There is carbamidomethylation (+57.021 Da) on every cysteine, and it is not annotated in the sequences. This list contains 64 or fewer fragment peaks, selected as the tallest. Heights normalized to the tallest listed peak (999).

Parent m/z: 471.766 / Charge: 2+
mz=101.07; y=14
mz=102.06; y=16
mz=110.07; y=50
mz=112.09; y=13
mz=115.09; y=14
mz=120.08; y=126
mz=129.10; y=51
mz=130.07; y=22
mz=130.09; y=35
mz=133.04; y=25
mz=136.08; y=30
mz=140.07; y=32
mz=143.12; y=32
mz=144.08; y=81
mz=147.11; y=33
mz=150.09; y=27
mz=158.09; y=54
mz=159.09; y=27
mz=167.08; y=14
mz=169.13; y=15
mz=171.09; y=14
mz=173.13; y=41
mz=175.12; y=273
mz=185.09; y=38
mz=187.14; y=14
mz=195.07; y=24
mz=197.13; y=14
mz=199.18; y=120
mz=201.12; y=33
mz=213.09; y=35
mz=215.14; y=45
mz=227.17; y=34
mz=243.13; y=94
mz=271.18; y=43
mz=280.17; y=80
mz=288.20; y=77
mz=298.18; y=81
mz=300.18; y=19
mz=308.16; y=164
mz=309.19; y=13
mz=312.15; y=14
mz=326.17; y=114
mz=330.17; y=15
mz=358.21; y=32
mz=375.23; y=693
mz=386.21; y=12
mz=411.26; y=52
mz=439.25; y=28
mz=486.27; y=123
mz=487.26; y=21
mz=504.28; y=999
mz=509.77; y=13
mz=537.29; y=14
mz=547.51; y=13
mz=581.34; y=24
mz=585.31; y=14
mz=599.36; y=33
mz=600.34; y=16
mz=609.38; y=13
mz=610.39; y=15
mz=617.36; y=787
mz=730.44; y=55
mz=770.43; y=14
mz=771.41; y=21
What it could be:
1) (-17.03)-QTILESIR (0.99)
PTMs: cyclisation to pyroglutamate on the N-terminus
Chemical formula: C41H71N11O14
Theoretical neutral mass: 941.5182 Da
Backbone bonds with an ion: 6 of 7
Protein's organism: Mus musculus
Precursor neutral mass: 941.517 Da
Stretches of unproven order: Q1-T2
Ions assigned:
m/z 101.07: Q immonium
m/z 102.06: E immonium
m/z 112.09: R-NH3 immonium
m/z 158.09: y_1-NH3
m/z 173.13: internal SI-CO
m/z 175.12: y_1
m/z 185.09: a_2
m/z 187.14: internal TI-CO
m/z 195.07: b_2-H2O
m/z 197.13: internal TI-H2O
m/z 199.18: internal IL-CO
m/z 201.12: internal SI
m/z 213.09: b_2
m/z 215.14: internal TI
m/z 227.17: internal IL
m/z 243.13: internal LE
m/z 271.18: y_2-NH3
m/z 288.20: y_2
m/z 298.18: a_3
m/z 300.18: y_5-H2O++
m/z 308.16: b_3-H2O
m/z 309.19: y_5++
m/z 312.15: internal LES-H2O
m/z 326.17: b_3
m/z 330.17: internal LES
m/z 358.21: y_3-NH3
m/z 375.23: y_3
m/z 411.26: a_4
m/z 439.25: b_4
m/z 486.27: y_4-H2O
m/z 487.26: y_4-NH3
m/z 504.28: y_4
m/z 600.34: y_5-NH3
m/z 617.36: y_5
m/z 730.44: y_6

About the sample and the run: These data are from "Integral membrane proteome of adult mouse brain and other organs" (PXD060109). The biological source of the sample is Mus musculus. Digestion protease: trypsin.